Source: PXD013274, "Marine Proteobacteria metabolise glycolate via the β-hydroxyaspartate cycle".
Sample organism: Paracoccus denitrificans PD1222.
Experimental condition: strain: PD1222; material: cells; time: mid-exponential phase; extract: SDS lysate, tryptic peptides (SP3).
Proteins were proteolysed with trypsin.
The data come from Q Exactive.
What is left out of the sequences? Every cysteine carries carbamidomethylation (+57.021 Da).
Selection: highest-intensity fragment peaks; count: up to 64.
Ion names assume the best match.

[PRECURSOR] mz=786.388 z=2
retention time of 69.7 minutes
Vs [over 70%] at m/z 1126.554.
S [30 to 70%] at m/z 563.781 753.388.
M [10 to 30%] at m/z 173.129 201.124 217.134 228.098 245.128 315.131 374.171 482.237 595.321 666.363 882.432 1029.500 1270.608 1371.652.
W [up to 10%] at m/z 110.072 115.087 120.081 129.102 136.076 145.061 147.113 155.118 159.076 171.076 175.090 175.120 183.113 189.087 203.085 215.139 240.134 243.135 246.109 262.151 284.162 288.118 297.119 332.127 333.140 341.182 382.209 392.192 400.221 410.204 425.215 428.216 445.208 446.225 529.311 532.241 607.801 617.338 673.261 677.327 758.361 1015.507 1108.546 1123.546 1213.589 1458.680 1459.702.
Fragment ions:
175.12 y1 +R
262.15 y2 +S
425.22 y3 +Y
482.24 y4 +G
595.32 y5 +L
666.36 y6 +A
753.39 y7 +S
882.43 y8 +E
1029.50 y9 +F
1126.55 y10 +P
563.78 y10^2+
1213.59 y11 +S
1270.61 y12 +G
1371.65 y13 +T
1458.68 y14 +S
201.12 b2 +IS
446.23 b5 +TGS
245.13 y2-NH3
1108.55 y10-H2O
677.33 y13-H2O^2+
183.11 b2-H2O
284.16 b3-H2O
341.18 b4-H2O
428.22 b5-H2O
173.13 a2
145.06 internal-GS
159.08 internal-TG
171.08 internal-ST-H2O
189.09 internal-ST
228.10 internal-STG-H2O
246.11 internal-STG
288.12 internal-ESA
333.14 internal-STGS
374.17 internal-PFE
532.24 internal-PFESA
120.08 imm F
136.08 imm Y
Proposed peptides:
1) ISTGSPFESALGYSR (confidence 99%)
Modified residues: none | Chemical formula: C69H106N18O24 | Cleavages seen: 14 of 14 | Neutral mass: 1570.761 Da | Order taken from the database: none